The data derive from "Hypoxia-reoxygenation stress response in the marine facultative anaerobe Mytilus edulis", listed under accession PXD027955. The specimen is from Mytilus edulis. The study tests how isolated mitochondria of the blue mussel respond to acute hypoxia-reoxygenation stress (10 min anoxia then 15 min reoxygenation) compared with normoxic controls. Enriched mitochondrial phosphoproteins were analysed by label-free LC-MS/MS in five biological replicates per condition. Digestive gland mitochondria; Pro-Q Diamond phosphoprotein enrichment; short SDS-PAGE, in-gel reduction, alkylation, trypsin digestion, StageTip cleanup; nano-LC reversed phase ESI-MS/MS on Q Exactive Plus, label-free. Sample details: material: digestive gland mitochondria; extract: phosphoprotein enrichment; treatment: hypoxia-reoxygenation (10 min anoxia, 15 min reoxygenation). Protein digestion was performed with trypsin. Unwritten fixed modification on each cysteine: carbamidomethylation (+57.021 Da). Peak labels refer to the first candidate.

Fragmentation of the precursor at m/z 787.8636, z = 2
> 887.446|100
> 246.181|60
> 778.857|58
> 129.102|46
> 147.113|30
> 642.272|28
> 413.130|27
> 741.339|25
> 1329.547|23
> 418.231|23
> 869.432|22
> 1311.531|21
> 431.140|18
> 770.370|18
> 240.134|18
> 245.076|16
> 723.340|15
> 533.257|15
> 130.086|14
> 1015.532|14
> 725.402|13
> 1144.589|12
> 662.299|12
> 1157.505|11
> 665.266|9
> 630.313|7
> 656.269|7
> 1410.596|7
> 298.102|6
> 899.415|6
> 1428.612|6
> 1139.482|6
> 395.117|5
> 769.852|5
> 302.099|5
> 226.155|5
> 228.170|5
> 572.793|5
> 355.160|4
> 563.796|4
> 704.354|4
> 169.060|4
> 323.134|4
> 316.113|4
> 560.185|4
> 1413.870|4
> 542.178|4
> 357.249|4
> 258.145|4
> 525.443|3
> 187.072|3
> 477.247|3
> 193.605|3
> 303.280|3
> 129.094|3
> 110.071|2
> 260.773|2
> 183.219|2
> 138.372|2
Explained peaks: 147.113: y1+ +K, 246.181: y2+ +V, 418.231: y4+ +GD, 533.257: y5+ +N[Deamidated], 662.299: y6+ +E, 887.446: y8+ +PK, 1015.532: y9+ +K, 1144.589: y10+ +E, 572.793: y10++, 630.313: y11++ +D, 723.340: y13++ +GE, 187.072: b2+ +EG, 316.113: b3+ +E, 431.140: b4+ +D, 560.185: b5+ +E, 1157.505: b10+, 1329.547: b12+ +GD, 665.266: b12++, 1428.612: b13+ +V, 129.102: y1-H2O+, 130.086: y1-NH3+, 228.170: y2-H2O+, 869.432: y8-H2O+, 563.796: y10-H2O++, 169.060: b2-H2O+, 298.102: b3-H2O+, 413.130: b4-H2O+, 542.178: b5-H2O+, 1139.482: b10-H2O+, 1311.531: b12-H2O+, 656.269: b12-H2O++, 1410.596: b13-H2O+, 778.857: p-H2O++, 226.155: int. KP, 240.134: int. EK-H2O, 245.076: int. ED, 258.145: int. EK, 302.099: int. GED, 642.272: int. PKEN[Deamidated]GD
Hits:
1. EGEDEKPKEN[Deamidated]GDVK | secure, 99%
Monoisotopic mass: 1573.7108 Da
Error: +1.2 ppm
Intensity explained: 85%
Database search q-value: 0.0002
Source protein: NAD-dependent epimerase/dehydratase domain-containing protein (MEDL_32712, A0A8S3SEA7)
Location: 377-390
Order taken from the database: P7-K8, G11-D12